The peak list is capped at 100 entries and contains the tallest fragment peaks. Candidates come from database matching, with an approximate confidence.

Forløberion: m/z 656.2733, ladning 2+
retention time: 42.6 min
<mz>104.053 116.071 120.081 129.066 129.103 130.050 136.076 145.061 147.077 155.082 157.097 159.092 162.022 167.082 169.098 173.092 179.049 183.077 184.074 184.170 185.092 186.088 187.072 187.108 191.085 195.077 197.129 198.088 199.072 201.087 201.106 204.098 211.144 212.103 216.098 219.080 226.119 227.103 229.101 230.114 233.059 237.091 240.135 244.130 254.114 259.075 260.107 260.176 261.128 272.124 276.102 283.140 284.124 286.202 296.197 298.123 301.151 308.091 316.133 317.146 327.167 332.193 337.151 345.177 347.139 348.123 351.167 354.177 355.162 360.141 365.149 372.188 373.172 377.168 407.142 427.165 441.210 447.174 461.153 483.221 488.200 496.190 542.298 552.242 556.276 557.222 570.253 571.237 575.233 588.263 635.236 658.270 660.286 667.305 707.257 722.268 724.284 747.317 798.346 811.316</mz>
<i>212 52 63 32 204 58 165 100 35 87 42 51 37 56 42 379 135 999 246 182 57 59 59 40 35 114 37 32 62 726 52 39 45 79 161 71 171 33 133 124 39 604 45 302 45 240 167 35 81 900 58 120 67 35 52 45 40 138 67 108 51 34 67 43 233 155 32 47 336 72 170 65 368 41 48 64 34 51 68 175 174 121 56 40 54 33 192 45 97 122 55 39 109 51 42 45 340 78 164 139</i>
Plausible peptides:
1) [Acetyl]-SAATQSPMMQM[Oxidation]A	0.99
Mods: acetylation on the N-terminus and oxidation on M11
Monoisotopic mass: 1310.5305 Da
Precursor mass error: +1.2 ppm
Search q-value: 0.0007
Taxon: Mus musculus
Order not shown by the fragments: P7-M8, M11-A12
Fragment annotation:
ion	m/z
Imm-M	104.05
b1	130.05
int. SP-CO	157.10
int. SP-H2O	167.08
a2	173.09
b2-H2O	183.08
int. SP	185.09
int. QS-H2O	198.09
b2	201.09
int. PM-CO	201.11
int. TQ-H2O	212.10
int. QS	216.10
y2-H2O	219.08
int. PM	229.10
int. TQ	230.11
y2	237.09
a3	244.13
b3-H2O	254.11
int. MQ	260.11
b3	272.12
int. QM[Oxidation]	276.10
int. SPM-H2O	298.12
y3-CH4SO	301.15
int. SPM	316.13
int. TQS	317.15
a4	345.18
y3-H2O	347.14
y3-NH3	348.12
b4-H2O	355.16
int. PMM	360.14
y3	365.15
int. AATQ	372.19
b4	373.17
int. MQM[Oxidation]	407.14
int. SPMM	447.17
b5-H2O	483.22
int. PMMQ	488.20
y4	496.19
b6-H2O	570.25
b6-NH3	571.24
b6	588.26
int. PMMQM[Oxidation]	635.24
y6-CH4SO	660.29
b7-H2O	667.31
y6-NH3	707.26
y6	724.28
y7-CH4SO	747.32
b8-H2O	798.35
y7	811.32

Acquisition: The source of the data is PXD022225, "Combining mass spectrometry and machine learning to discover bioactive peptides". Sampled organism(s): Mus musculus. Heat-stabilized tissue extracted with 0.5% acetic acid or 6 M urea, 10 kDa MWCO filtration, C8 StageTips, no reduction/alkylation; nano-LC C18 160 min gradient on Q Exactive/QE HF, top6 HCD DDA. The peptides went into the measurement without being digested by a protease. The technique used to fragment the peptides was HCD.